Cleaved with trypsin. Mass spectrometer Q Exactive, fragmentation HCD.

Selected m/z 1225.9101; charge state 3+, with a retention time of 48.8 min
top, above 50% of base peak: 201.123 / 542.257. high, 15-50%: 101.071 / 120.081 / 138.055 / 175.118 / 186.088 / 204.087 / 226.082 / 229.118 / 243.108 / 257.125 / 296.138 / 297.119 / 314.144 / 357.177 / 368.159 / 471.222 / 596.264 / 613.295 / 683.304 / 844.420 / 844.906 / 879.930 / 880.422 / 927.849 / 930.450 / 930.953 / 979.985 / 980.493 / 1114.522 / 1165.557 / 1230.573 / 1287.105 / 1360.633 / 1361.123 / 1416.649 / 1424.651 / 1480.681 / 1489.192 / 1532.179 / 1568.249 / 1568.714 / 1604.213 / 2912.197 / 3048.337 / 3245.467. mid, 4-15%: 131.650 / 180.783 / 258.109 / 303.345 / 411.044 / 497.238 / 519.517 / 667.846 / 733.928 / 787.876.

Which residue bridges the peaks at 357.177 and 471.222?
It works out to 114.045, which fits asparagine (N) (residue mass 114.043).

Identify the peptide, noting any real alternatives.
DIQNAASQQFNENAADVTALQEQLEAREEESAR (confidence 0.99)

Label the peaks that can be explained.
101.071 is imm. Q | 120.081 is imm. F | 175.118 is y1 | 186.088 is int NA | 201.123 is a2 | 229.118 is b2 | 243.108 is int QN | 257.125 is int QQ | 258.109 is int QE | 296.138 is y5^2 | 314.144 is int QNA | 357.177 is b3 | 471.222 is b4 | 542.257 is b5 | 596.264 is b6-NH3 | 613.295 is b6 | 683.304 is b7-NH3 | 787.876 is y13^2 | 844.420 is y14^2 | 879.930 is y15^2 | 930.450 is y16^2 | 930.953 is y16^2+i | 979.985 is y17^2 | 980.493 is y17^2+i | 1165.557 is y21^2 | 1287.105 is y23^2 | 1360.633 is y24^2 | 1361.123 is y24^2+i | 1424.651 is y25^2